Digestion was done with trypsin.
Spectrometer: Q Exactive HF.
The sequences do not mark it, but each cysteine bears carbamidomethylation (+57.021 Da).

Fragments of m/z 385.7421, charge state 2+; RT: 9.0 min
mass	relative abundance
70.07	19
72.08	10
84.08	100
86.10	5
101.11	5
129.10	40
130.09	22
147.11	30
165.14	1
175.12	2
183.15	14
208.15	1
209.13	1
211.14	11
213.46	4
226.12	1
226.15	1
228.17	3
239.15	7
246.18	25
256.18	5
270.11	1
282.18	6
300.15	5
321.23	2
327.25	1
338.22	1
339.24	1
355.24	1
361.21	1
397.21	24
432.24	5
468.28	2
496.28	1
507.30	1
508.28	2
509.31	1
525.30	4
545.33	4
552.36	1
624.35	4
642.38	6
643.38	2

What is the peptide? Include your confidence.
KPLADVK
Match probability: 99%
Runners-up: -

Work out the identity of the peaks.
- immonium P, 70.07
- immonium V, 72.08
- immonium K-17, 84.08
- immonium L/I, 86.10
- a1, 101.11
- y1-18, 129.10
- y1-17, 130.09
- y1, 147.11
- b2-18, 208.15
- b2-17, 209.13
- b2, 226.15
- y2-18, 228.17
- y2, 246.18
- int(PLA), 282.18
- int(LAD), 300.15
- b3-18, 321.23
- b3, 339.24
- y3, 361.21
- int(PLAD), 397.21
- y4, 432.24
- int(PLADV), 496.28
- b5-18, 507.30
- b5-17, 508.28
- b5, 525.30
- y5, 545.33
- y6, 642.38

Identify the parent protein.
Probable periplasmic serine endoprotease DegP-like (SAMN04488557_2653, A0A1I7NPR8, Hyphomicrobium facile), residues 158 to 164; the same sequence is also encoded elsewhere (other genes: 1).

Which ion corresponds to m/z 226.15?
m/z 226.15, ion b2, the first 2 residues (KP), charge 1+.

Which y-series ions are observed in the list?
y1, y2, y3, y4, y5 and y6.

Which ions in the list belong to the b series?
b2, b3 and b5.